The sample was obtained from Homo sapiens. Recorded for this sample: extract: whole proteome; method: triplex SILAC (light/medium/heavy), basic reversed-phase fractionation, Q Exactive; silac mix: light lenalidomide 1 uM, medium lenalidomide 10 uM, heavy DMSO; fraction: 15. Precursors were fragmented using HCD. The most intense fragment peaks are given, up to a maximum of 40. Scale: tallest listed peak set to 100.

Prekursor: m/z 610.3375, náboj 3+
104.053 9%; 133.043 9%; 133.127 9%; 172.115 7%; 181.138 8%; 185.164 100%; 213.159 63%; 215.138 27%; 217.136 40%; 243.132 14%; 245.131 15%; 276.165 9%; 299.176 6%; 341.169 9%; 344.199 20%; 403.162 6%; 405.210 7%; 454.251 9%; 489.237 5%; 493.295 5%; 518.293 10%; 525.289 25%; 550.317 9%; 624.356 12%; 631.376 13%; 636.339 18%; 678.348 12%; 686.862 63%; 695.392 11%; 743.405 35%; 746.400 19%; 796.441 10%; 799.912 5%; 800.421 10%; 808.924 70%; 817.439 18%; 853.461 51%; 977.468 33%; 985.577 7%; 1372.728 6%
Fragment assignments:
133.043 Imm-C(cam)
276.165 y2
405.210 y3
489.237 y8^2
518.293 y4
631.376 y5
746.400 y6
800.421 y7-NH3
817.439 y7
977.468 y8
Best match: [Acetyl]-LGKLRLEC[Carbamidomethyl]ADLLETR [very strong]
Modified residues: acetylation on the N-terminus and carbamidomethylation on C8; Calculated mass: 1827.9877 Da; Precursor error: +1.6 ppm; Matched intensity: 16%; Backbone bonds with an ion: 7 of 14; Protein: Aspartate--tRNA ligase, mitochondrial (DARS2, Q6PI48); Species: Homo sapiens; Measured neutral mass: 1827.991 Da